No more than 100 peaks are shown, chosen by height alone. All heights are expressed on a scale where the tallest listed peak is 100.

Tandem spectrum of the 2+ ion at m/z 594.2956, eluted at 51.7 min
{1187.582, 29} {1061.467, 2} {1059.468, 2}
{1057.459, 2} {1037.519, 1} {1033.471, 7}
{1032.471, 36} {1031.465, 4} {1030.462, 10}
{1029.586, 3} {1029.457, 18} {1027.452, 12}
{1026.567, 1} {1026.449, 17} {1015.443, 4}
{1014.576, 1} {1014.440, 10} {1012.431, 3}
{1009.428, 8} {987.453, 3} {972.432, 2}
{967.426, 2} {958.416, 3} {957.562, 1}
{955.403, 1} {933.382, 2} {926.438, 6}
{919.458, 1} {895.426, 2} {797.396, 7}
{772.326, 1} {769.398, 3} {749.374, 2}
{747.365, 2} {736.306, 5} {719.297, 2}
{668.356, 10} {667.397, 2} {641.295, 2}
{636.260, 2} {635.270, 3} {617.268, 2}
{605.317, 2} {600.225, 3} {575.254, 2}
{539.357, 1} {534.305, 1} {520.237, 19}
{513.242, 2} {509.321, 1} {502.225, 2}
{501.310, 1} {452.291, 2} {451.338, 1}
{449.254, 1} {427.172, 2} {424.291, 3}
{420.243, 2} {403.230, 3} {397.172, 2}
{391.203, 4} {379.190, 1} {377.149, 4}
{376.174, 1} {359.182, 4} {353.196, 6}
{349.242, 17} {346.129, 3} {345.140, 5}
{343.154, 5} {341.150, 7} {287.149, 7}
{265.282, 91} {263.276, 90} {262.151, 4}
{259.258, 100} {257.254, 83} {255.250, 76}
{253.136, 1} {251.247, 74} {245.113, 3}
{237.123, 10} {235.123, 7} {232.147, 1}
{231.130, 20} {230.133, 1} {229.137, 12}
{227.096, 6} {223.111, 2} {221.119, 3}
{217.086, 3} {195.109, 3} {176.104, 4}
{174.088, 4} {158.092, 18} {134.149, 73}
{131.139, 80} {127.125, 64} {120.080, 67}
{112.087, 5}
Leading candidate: [+304.2071]-FTDEESR (0.90)
Theoretical neutral mass: 1186.5791 Da
Precursor error: -2.0 ppm
Cleavages seen: 5 of 6
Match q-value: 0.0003
Observed mass: 1186.577 Da
Fragment assignments: y2 262.15, y4 520.24, y5 635.27, y6 736.31, b1 452.29, b3 668.36, b4 797.40, b5 926.44, y1-NH3 158.09, y4-H2O 502.23, y6-NH3 719.30, a1 424.29, p 1187.58, imm R-NH3 112.09, imm F 120.08, tag reporter 127.13, tag reporter 131.14, tag reporter 134.15

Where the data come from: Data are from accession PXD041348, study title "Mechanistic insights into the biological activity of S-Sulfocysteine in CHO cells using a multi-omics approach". Sample origin: Cricetulus griseus. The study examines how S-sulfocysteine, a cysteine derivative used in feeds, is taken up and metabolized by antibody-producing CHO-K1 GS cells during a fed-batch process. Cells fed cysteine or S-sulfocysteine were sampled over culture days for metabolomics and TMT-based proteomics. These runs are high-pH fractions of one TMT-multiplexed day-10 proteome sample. Recorded for this sample: run type: fraction series; strain: CHO-K1 GS; material: cells; extract: tryptic peptides, high pH reversed-phase fraction; fraction: fraction 1. enzyme=trypsin. Source instrument: timsTOF Pro.